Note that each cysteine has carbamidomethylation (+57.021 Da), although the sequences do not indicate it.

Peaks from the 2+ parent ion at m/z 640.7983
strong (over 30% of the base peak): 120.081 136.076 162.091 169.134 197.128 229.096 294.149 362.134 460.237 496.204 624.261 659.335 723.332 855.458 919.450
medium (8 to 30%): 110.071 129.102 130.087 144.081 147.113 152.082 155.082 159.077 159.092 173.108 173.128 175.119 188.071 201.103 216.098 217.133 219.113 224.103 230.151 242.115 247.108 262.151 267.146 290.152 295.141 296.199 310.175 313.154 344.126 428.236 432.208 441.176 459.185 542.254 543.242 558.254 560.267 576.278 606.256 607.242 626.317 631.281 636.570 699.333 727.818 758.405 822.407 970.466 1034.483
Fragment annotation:
147.11 y1 +K
294.15 y2 +M[Oxidation]
496.20 y4 +SD
624.26 y5 +Q
723.33 y6 +V
822.41 y7 +V
919.45 y8 +P
460.24 y8^2
1034.48 y9 +D
247.11 b2 +[Acetyl]-FG
362.13 b3 +D
459.19 b4 +P
558.25 b5 +V
129.10 y1-H2O
130.09 y1-NH3
230.15 y2-CH4SO
432.21 y4-CH4SO
560.27 y5-CH4SO
606.26 y5-H2O
607.24 y5-NH3
659.34 y6-CH4SO
758.41 y7-CH4SO
855.46 y8-CH4SO
229.10 b2-H2O
344.13 b3-H2O
441.18 b4-H2O
162.09 a1
219.11 a2
169.13 PV-CO internal
197.13 PV internal
216.10 QS internal
296.20 PVV internal
626.32 PVVQSD internal
120.08 imm. F
Candidate: [Acetyl]-FGDPVVQSDM[Oxidation]K, 85%
PTMs: acetylation on the N-terminus and oxidation on M10; Elemental formula: C55H85N13O20S; Theoretical neutral mass: 1279.5755 Da; Mass error: +5.1 ppm; Backbone bonds with an ion: 8 of 10; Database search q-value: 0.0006; Observed mass: 1279.582 Da

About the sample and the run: Proteins were subjected to digestion with trypsin. Method used for fragmentation: HCD.